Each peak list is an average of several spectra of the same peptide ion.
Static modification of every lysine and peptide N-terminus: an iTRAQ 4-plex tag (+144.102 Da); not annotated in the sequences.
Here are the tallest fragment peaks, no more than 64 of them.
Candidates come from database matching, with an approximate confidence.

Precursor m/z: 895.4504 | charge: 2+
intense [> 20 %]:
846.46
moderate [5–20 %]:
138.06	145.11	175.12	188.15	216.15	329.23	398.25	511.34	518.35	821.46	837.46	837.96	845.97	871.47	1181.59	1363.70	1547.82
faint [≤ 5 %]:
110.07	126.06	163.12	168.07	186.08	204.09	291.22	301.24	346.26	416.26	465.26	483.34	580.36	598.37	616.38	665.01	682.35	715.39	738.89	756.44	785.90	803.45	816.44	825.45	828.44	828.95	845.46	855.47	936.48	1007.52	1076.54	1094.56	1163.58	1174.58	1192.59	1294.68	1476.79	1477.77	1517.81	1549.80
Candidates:
- ALS(ph)LSSADSTDAKR, probability 95%
Molecular formula: C65[13C]6H125N20[15N]2O29P
Calculated monoisotopic mass: 1788.8862 Da
Share of listed intensity explained: 73%
Protein: Protein PRRC2B (Prrc2b, Q7TPM1)
Protein positions: 413-426
Taxon: Mus musculus
Residues the ladder does not order: S9-D11, A12-K13
Explained peaks:
846.46  precursor-H3PO4^2
518.35  y3
821.46  y6
1181.59  y10
216.15  b1
398.25  b3-H3PO4
511.34  b4-H3PO4
871.47  b8-H3PO4
175.12  y1
145.11  tag ion
188.15  a1
329.23  b2
1363.70  y12-H3PO4
1174.58  b11-H3PO4
1094.56  y9
1476.79  y13-H3PO4
936.48  y7
1477.77  y13-H3PO4 M+1
1007.52  y8
598.37  b5-H3PO4
738.89  y13-H3PO4^2
1294.68  y11
1163.58  y10-H2O
803.45  y6-H2O
301.24  a2
1076.54  y9-H2O
1517.81  b13-H3PO4
682.35  y12-H3PO4^2
756.44  b7-H3PO4

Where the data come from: Species: Mus musculus. Fragmentation: HCD.